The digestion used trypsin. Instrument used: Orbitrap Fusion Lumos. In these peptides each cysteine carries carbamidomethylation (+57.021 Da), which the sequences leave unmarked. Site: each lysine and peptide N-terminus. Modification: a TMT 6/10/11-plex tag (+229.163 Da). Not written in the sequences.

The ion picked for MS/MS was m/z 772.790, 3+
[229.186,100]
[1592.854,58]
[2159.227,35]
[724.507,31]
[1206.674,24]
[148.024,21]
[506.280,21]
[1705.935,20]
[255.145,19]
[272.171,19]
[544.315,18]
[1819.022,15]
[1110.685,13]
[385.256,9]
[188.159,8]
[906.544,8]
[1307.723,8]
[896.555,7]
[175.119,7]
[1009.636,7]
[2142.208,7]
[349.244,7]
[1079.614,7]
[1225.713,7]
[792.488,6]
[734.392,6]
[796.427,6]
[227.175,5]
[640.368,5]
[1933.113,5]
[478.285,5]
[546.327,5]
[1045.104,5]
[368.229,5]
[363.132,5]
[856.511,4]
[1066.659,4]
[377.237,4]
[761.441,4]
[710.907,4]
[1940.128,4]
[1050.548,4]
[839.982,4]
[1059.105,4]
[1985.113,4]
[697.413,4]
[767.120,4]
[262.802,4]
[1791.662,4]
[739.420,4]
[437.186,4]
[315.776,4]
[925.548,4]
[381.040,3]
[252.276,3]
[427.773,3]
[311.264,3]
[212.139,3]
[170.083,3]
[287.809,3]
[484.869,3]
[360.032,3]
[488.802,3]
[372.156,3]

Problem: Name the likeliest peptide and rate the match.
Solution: FEVEKDTIGDIIILPR
Estimated confidence: 99%

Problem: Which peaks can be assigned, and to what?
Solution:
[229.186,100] ?
[1592.854,58] b10
[2159.227,35] ?
[724.507,31] y6
[1206.674,24] b6
[148.024,21] ?
[506.280,21] b2
[1705.935,20] b11
[255.145,19] y2-NH3
[272.171,19] y2
[544.315,18] ?
[1819.022,15] b12
[1110.685,13] y10
[385.256,9] y3
[188.159,8] ?
[906.544,8] ?
[1307.723,8] b7
[896.555,7] y8
[175.119,7] y1
[1009.636,7] y9
[2142.208,7] ?
[349.244,7] a1
[1079.614,7] ?
[1225.713,7] y11
[792.488,6] ?
[734.392,6] b4
[796.427,6] ?
[227.175,5] internal II
[640.368,5] ?
[1933.113,5] ?
[478.285,5] a2
[546.327,5] b5++
[1045.104,5] ?
[368.229,5] y3-NH3
[363.132,5] ?
[856.511,4] y13++
[1066.659,4] ?
[377.237,4] b1
[761.441,4] ?
[710.907,4] b8++
[1940.128,4] y15
[1050.548,4] ?
[839.982,4] ?
[1059.105,4] ?
[1985.113,4] ?
[697.413,4] ?
[767.120,4] prec-NH3+++
[262.802,4] ?
[1791.662,4] ?
[739.420,4] b9++
[437.186,4] ?
[315.776,4] ?
[925.548,4] ?
[381.040,3] ?
[252.276,3] ?
[427.773,3] ?
[311.264,3] ?
[212.139,3] ?
[170.083,3] ?
[287.809,3] ?
[484.869,3] ?
[360.032,3] ?
[488.802,3] ?
[372.156,3] ?

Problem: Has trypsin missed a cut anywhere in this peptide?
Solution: Number missed: 1, directly after K5.

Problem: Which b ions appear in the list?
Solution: b1, b2, b4, b5, b6, b7, b8, b9, b10, b11 and b12.

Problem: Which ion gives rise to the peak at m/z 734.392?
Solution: m/z 734.392: b4, the first 4 residues (FEVE), charge 1+.

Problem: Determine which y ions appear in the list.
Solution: y1, y2, y3, y6, y8, y9, y10, y11, y13 and y15.